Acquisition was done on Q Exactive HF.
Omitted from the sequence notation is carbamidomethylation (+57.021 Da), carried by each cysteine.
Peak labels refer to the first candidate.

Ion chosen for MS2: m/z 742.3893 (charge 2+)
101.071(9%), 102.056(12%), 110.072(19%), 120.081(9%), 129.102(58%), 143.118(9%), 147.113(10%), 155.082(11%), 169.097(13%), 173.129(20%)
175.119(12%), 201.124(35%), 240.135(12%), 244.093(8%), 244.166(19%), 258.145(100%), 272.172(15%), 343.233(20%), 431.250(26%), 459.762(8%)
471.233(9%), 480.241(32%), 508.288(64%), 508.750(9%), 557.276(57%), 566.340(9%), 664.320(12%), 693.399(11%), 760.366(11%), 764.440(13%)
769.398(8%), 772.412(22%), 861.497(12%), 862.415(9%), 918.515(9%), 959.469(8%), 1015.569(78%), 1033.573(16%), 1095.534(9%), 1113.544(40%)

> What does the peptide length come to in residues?
Peptide length = 14 residues.

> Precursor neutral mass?
Using (m/z − 1.00728) × 2, the mass is 1482.764 Da.

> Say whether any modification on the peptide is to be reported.
Yes, report phosphorylation on S12.

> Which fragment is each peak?
147.113 → y(1)
244.166 → y(2)
664.320 → y(5)
862.415 → y(7)
959.469 → y(8)
480.241 → y(8)^2+
508.750 → y(9)^2+
1113.544 → y(10)
557.276 → y(10)^2+
201.124 → b(2)
258.145 → b(3)
129.102 → y(1)-H2O
566.340 → y(5)-H3PO4
764.440 → y(7)-H3PO4
861.497 → y(8)-H3PO4
431.250 → y(8)-H3PO4^2+
471.233 → y(8)-H2O^2+
918.515 → y(9)-H3PO4
459.762 → y(9)-H3PO4^2+
1015.569 → y(10)-H3PO4
1095.534 → y(10)-H2O
508.288 → y(10)-H3PO4^2+
240.135 → b(3)-H2O
173.129 → a(2)
693.399 → prec-H3PO4^2+
155.082 → int. PG

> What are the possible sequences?
SLGLPGPPTPRS(+79.97)PK
P(correct): 0.98

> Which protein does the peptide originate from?
Endonuclease V (ENDOV, Q8N8Q3), residues 250 to 263.